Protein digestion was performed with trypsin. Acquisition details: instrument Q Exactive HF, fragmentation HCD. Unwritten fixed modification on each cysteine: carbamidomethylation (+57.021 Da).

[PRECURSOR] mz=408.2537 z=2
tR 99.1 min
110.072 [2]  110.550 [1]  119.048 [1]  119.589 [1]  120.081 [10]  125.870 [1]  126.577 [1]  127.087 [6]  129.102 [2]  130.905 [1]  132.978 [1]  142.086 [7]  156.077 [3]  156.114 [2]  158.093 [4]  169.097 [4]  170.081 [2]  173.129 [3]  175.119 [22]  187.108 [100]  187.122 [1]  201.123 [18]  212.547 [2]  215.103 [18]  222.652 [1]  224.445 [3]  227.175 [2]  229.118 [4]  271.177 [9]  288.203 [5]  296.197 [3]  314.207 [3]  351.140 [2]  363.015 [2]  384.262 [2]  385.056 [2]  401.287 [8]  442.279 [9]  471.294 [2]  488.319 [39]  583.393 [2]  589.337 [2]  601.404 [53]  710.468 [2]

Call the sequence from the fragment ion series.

Precursor (2+) at m/z 408.2537: neutral mass 814.493 Da.

From a start of water plus a proton (19.018), the y ions read from the C-terminal end:
y1 175.119: +156.101 = R
y2 288.203: +113.084 = L/I
y3 401.287: +113.084 = L/I
y4 488.319: +87.032 = S
y5 601.404: +113.085 = L/I
Last y ion to MH+: 214.10 = possibly D + V (order not shown)

Together the steps give (214.10 Da)LSLLR, with each open stretch written as its mass. L stands for leucine or isoleucine, which have the same mass.

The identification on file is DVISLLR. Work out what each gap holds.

214.10 Da is DV, whose residues add up to 214.095.
Its calculated mass is 814.491 Da, and the precursor gives 814.493.

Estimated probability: 0.99
Annotation: 158.093 -> y1-NH3; 173.129 -> internal IS-CO; 175.119 -> y1; 187.108 -> a2; 201.123 -> internal IS; 215.103 -> b2; 227.175 -> internal LL; 271.177 -> y2-NH3; 288.203 -> y2; 296.197 -> internal ISL-H2O; 314.207 -> internal ISL; 384.262 -> y3-NH3; 401.287 -> y3; 471.294 -> y4-NH3; 488.319 -> y4; 583.393 -> y5-H2O; 601.404 -> y5